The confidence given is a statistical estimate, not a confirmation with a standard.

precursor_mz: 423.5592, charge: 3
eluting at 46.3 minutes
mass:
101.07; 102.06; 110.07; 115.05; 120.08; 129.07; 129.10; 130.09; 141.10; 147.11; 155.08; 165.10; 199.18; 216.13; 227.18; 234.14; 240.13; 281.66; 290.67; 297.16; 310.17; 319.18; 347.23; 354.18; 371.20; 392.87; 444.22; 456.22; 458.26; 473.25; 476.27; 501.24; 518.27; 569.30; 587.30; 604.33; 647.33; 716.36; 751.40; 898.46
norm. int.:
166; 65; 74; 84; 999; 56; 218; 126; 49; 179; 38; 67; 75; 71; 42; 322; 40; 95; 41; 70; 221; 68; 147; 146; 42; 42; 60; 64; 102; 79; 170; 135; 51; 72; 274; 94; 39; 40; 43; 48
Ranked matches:
1) QK[+114.0429]FFQELSK 0.99
Modified residues: a diglycine remnant of ubiquitin on K2; Formula: C58H89N15O17; Monoisotopic mass: 1267.6561 Da; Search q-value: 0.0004; Protein match: N-terminal kinase-like protein (Scyl1, Q9EQC5); Location: 291-299; Organism: Mus musculus; Precursor neutral mass: 1267.656 Da; Order taken from the database: Q1-K2
Fragment matches: 101.07 = a(1) | 102.06 = imm. E | 120.08 = imm. F | 129.10 = y(1)-H2O | 130.09 = y(1)-NH3 | 147.11 = y(1) | 216.13 = y(2)-H2O | 234.14 = y(2) | 347.23 = y(3) | 354.18 = b(2)-NH3 | 371.20 = b(2) | 458.26 = y(4)-H2O | 476.27 = y(4) | 501.24 = b(3)-NH3 | 518.27 = b(3) | 587.30 = y(5)-NH3 | 604.33 = y(5) | 647.33 = b(4)-H2O | 751.40 = y(6) | 898.46 = y(7)

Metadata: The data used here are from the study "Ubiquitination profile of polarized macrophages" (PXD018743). Biological source: Mus musculus. Sample details: material: macrophages; treatment: vehicle (PBS); extract: K-ε-GG ubiquitin remnant peptide enrichment. Enzyme used for proteolysis: trypsin. Fragmentation was carried out by HCD, with Q Exactive as the instrument.